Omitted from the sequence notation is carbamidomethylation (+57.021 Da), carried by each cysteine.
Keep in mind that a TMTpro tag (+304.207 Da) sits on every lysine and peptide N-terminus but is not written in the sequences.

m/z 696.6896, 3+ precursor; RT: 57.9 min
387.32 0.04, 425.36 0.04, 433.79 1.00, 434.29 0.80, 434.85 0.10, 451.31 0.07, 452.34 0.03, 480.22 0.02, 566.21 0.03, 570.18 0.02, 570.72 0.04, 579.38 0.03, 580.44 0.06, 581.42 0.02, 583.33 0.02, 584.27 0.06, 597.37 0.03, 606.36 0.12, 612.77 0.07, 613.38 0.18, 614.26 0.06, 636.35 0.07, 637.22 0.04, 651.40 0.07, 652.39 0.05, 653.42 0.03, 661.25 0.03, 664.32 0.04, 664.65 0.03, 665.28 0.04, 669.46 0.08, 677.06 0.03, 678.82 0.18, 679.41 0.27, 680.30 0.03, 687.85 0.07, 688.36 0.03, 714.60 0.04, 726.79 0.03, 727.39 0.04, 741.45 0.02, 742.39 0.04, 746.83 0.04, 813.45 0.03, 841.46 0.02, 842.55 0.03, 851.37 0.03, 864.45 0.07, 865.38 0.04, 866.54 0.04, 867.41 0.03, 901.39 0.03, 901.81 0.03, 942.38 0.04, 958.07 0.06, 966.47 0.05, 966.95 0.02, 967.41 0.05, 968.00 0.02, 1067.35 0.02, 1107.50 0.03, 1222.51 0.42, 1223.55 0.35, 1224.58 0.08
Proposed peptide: SEDLDQDDPRPEVLR (0.95)
Mods: only the fixed ones; Elemental formula: C81[13C]7H143N23[15N]2O33; Precursor error: +0.7 ppm; Share of listed intensity explained: 43%; Bond coverage: 6 of 14; Species: Streptomyces formicae; Observed mass: 2087.047 Da; Order not fixed by the main ion series: S1-D3, L4-D5, Q6-D7, P9-R10, P11-E12, V13-R15
Labelled peaks:
  387.32 y3
  433.79 y7^2+
  613.38 y5
  614.26 y5 isotope
  636.35 b3
  637.22 b3 isotope
  851.37 b12^2+
  864.45 b5
  865.38 b5 isotope
  866.54 y7
  867.41 y7 isotope
  1107.50 b7
  1222.51 b8
  1223.55 b8 isotope

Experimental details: Origin (species): Streptomyces formicae. Conditions of this sample: material: whole-cell biomass; medium: SFM agar; time: 5 days growth. Digested with trypsin. Recorded with CID fragmentation (instrument: Orbitrap Eclipse). Fragment m/z values are accurate only to about 0.5.